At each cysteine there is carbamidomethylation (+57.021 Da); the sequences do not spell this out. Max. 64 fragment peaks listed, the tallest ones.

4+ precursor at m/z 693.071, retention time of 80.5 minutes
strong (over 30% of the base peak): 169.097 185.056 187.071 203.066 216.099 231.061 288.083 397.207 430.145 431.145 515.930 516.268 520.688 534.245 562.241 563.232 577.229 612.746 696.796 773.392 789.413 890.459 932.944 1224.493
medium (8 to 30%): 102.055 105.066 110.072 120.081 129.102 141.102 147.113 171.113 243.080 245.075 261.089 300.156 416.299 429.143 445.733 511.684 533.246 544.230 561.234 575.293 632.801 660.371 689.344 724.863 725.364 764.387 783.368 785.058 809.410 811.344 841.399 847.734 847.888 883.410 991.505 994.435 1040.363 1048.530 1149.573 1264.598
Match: DN[+0.9840]GEFSHHDLAPALDTGTTEEDRLK (99%)
Elemental formula: C116H177N33O46 | Share of listed intensity explained: 66% | Bonds covered: 17 of 24 | Protein's organism: Homo sapiens
Labelled peaks: {"147.11": "y1", "416.30": "y3", "660.37": "y5", "789.41": "y6", "890.46": "y7", "445.73": "y7^2", "991.51": "y8", "1048.53": "y9", "1149.57": "y10", "575.29": "y10^2", "1264.60": "y11", "632.80": "y11^2", "689.34": "y12^2", "724.86": "y13^2", "773.39": "y14^2", "515.93": "y14^3", "785.06": "y21^3", "231.06": "b2", "288.08": "b3", "1040.36": "b9", "520.69": "b9^2", "577.23": "b10^2", "1224.49": "b11", "612.75": "b11^2", "696.80": "b13^2", "129.10": "y1-H2O", "764.39": "y14-H2O^2", "511.68": "b9-H2O^2", "203.07": "a2", "141.10": "internal AP-CO", "169.10": "internal AP", "187.07": "internal GE", "245.08": "internal ED", "300.16": "internal DLA", "397.21": "internal DLAP", "102.06": "immonium E", "110.07": "immonium H", "120.08": "immonium F", "516.27": "y14^3 isotope", "725.36": "y13^2 isotope"}

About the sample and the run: Origin (species): Homo sapiens. Conditions of this sample: method: Q Exactive, LC-MS/MS. Digested with trypsin. Tandem mass spectra were obtained by HCD.